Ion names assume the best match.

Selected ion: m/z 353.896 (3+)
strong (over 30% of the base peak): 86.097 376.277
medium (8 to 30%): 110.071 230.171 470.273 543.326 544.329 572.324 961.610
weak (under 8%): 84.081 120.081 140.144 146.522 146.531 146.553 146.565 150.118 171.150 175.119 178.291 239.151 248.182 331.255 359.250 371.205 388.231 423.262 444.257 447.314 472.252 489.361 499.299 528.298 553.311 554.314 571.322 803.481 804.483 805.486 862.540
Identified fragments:
imm L/I	86.097
a2	171.150
intact tag	230.171
y1-NH3	359.250
int. VRD	371.205
y1	376.277
b4	470.273
int. VRDT	472.252
y2	489.361
a5	543.326
b5-H2O	553.311
b5	571.322
Shortlist:
1. VVRDTIK[TMT6plex] - 90%
Modifications: a TMT 6/10/11-plex tag on K7 | Matched intensity: 58% | Bond coverage: 3 of 6 | Taxon: Mus musculus | Measured neutral mass: 1058.666 Da

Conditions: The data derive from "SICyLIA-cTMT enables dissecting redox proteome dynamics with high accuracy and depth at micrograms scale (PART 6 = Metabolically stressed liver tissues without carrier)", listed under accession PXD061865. The biological material was derived from Mus musculus. The sample: strain: C57BL/6J background; material: liver; tmt channels: wild type and ob/ob mouse livers. The proteins had been digested by trypsin. Instrument of acquisition: Orbitrap Fusion Lumos. Fragments with a clear isotope pattern were recalculated as singly charged ions.